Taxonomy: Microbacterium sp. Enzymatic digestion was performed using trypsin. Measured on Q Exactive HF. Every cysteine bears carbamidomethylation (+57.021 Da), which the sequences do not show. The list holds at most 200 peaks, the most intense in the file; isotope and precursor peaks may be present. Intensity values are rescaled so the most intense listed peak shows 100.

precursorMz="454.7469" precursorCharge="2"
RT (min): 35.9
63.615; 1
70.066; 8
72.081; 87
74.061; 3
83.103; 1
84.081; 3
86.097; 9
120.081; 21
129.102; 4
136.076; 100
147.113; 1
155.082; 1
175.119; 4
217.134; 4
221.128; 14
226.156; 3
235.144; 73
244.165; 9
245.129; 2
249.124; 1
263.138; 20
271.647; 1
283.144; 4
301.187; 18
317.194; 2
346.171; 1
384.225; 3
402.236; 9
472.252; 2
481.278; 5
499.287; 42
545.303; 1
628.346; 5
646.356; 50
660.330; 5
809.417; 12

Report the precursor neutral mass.
The calculation (m/z − 1.00728) × 2 returns 907.479 Da.

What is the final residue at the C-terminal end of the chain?
K, lysine.

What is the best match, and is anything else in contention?
VYFPTGPK
Certainty: very high
Alternatives: n/a

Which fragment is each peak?
70.066 imm P
72.081 imm V
74.061 imm T
84.081 imm K-NH3
120.081 imm F
129.102 y1-H2O
136.076 imm Y
147.113 y1
155.082 internal GP
226.156 y2-H2O
235.144 a2
244.165 y2
245.129 b2-H2O
263.138 b2
301.187 y3
384.225 y4-H2O
402.236 y4
481.278 y5-H2O
499.287 y5
628.346 y6-H2O
646.356 y6
809.417 y7

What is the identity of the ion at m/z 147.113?
Identity of m/z 147.113: y1 - the last residue (K), charge 1+.

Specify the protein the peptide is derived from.
Aldo/keto reductase (MTE01_30280, A0A4Y3QQX4, Microbacterium testaceum), residues 82 to 89; number of other genes with the same peptide: 2.